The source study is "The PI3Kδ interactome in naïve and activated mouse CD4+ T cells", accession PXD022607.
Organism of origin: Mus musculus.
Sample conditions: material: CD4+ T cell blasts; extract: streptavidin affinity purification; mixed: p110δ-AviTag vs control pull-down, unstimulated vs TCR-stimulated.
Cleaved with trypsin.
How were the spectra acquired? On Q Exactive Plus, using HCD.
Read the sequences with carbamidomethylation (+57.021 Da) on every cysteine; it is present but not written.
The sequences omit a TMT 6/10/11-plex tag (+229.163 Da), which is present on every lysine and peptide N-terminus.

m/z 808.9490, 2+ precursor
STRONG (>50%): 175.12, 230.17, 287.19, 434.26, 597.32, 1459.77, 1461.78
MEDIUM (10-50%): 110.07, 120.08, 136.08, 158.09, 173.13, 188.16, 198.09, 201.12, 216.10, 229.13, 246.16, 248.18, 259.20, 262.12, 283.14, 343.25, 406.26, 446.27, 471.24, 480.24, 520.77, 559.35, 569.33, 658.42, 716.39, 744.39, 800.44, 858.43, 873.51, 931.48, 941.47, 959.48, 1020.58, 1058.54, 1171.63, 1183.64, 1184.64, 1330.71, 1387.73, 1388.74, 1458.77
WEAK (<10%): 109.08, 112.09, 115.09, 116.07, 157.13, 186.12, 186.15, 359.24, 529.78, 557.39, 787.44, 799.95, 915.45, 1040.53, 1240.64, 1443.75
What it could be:
1. GFYFNTVLSLAR | secure
Calculated mass: 1615.8925 Da; Precursor mass error: -5.6 ppm; Explained intensity: 70%; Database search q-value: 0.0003
Peak labels: y1+ (175.12); y2+ (246.16); y3+ (359.24); y4+ (446.27); y5+ (559.35); y6+ (658.42); y8+ (873.51); y9+ (1020.58); y10+ (1183.64); y11+ (1330.71); b1+ (287.19); b2+ (434.26); b3+ (597.32); b4+ (744.39); b5+ (858.43); b6+ (959.48); b7+ (1058.54); b8+ (1171.63); y1-NH3+ (158.09); y2-NH3+ (229.13); b6-H2O+ (941.47); b7-H2O+ (1040.53); b9-H2O+ (1240.64); a1+ (259.20); a2+ (406.26); a3+ (569.33); a4+ (716.39); a6+ (931.48); precursor-H2O++ (799.95); precursor-NH3++ (800.44); int(TV-CO) (173.13); int(NT-H2O) (198.09); int(TV) (201.12); int(NT) (216.10); int(FN) (262.12); imm R-NH3 (112.09); imm F (120.08); imm Y (136.08); tag ion (230.17); y10+ iso1 (1184.64)